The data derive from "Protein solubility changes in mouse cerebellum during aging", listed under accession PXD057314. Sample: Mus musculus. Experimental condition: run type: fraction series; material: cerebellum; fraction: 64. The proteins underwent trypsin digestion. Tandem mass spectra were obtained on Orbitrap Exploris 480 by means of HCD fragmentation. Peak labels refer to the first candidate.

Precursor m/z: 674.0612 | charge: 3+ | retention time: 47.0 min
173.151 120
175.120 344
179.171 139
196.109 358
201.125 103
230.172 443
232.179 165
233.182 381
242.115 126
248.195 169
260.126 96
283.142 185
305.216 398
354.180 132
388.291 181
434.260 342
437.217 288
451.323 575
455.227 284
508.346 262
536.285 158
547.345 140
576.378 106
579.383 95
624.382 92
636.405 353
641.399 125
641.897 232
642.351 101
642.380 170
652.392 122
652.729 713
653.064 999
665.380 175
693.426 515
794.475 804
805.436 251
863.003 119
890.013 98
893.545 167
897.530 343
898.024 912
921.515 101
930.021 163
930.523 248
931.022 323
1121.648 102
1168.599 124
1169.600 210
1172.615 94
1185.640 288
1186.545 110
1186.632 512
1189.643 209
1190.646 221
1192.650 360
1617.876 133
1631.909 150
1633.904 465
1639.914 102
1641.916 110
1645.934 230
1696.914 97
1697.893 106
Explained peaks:
- y1, 451.323
- y2, 508.346
- y3, 636.405
- b1, 434.260
- b2, 547.345
- b4, 805.436
- parent-64^3+, 652.729
- cleaved tag, 305.216
- parent-64^3+ isotope, 653.064
Suggested sequence: (+304.21)-EIEEM(+15.99)K(+304.21)QGK(+304.21) [good]
PTMs: a TMTpro tag on the N-terminus, oxidation on M5, a TMTpro tag on K6 and a TMTpro tag on K9
Formula: C69[13C]21H153N15[15N]6O27S
Calculated mass: 2019.1492 Da
Bonds covered: 6 of 8
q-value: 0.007
Protein: Probable ATP-dependent RNA helicase DDX46 (Ddx46, Q569Z5)
Position in protein: 188-196
Organism: Mus musculus
Precursor neutral mass: 2019.162 Da
Order not fixed by the main ion series: M5-K6